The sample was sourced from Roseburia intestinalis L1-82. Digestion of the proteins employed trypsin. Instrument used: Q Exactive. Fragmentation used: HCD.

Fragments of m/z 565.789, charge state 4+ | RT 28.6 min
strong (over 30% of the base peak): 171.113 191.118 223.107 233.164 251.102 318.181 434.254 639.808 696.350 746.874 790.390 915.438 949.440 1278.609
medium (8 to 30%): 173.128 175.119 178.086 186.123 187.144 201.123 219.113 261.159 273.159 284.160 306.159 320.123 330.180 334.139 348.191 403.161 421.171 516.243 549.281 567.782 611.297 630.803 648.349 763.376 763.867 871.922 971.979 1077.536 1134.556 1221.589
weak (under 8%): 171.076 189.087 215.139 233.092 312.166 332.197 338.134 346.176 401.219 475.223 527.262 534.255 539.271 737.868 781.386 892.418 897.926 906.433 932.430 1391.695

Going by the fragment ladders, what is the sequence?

The neutral mass calculated from the precursor m/z 565.789 and charge 4+ is 2259.127 Da.

y series (read from the C-terminus; start 19.018, water plus a proton):
y1 175.119: +156.101 = R
y2 306.159: +131.040 = M
y3 434.254: +128.095 = K
y4 549.281: +115.027 = D
y5 648.349: +99.068 = V
y6 763.376: +115.027 = D
y7 892.418: +129.042 = E
y8 949.440: +57.022 = G
y9 1077.536: +128.096 = K
y10 1134.556: +57.020 = G
y11 1221.589: +87.033 = S
y12 1278.609: +57.020 = G
y13 1391.695: +113.086 = L/I
From the last y ion to the whole peptide (MH+): 868.44 = residues not identified by this step

b series, read from the N-terminus, beginning at a proton (1.007):
b2 171.113: +170.106 = a gap consistent with A + V, or G + L/I
b3 318.181: +147.068 = F

Joining the ladders at b 318.181 and y 1391.695: 551.27 = residues not identified by this step

Reading, N- to C-terminus: (170.106 Da)F(551.27 Da)LGSGKGEDVDKMR (unresolved stretches are given as masses). L stands for leucine or isoleucine, which have the same mass.

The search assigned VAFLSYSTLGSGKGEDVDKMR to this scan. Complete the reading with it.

VA accounts for the 170.106 gap (calc. 170.106).
LSYST accounts for the 551.27 gap (calc. 551.259).
Peptide mass: 2259.121 Da (calculated).

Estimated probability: 99%
Matched peaks: 223.107 -> SY-CO internal, 233.164 -> FL-CO internal, 639.808 -> y12++, 790.390 -> y15++, 915.438 -> y17++, 171.113 -> b2, 949.440 -> y8, 434.254 -> y3, 696.350 -> y13++, 746.874 -> y14++, 251.102 -> SY internal, 191.118 -> AF-CO internal, 318.181 -> b3, 1278.609 -> y12, 261.159 -> FL internal, 871.922 -> y16++, 219.113 -> AF internal, 648.349 -> y5, 175.119 -> y1, 186.123 -> GK internal, 1134.556 -> y10, 763.376 -> y6, 611.297 -> y11++, 549.281 -> y4, 567.782 -> y10++, 971.979 -> y18++, 201.123 -> LS internal, 187.144 -> TL-CO internal, 330.180 -> GSGK internal, 1221.589 -> y11, 173.128 -> LS-CO internal, 348.191 -> FLS internal, 320.123 -> SYS-H2O internal, 630.803 -> y12-H2O++, 1077.536 -> y9, 306.159 -> y2, 892.418 -> y7, 781.386 -> y15-H2O++, 539.271 -> y9++, 338.134 -> SYS internal, 189.087 -> ST internal, 906.433 -> y17-H2O++, 332.197 -> AFL internal, 1391.695 -> y13, 737.868 -> y14-H2O++, 215.139 -> TL internal, 233.092 -> SY-H2O internal, 527.262 -> y15+++, 171.076 -> ST-H2O internal, 475.223 -> y8++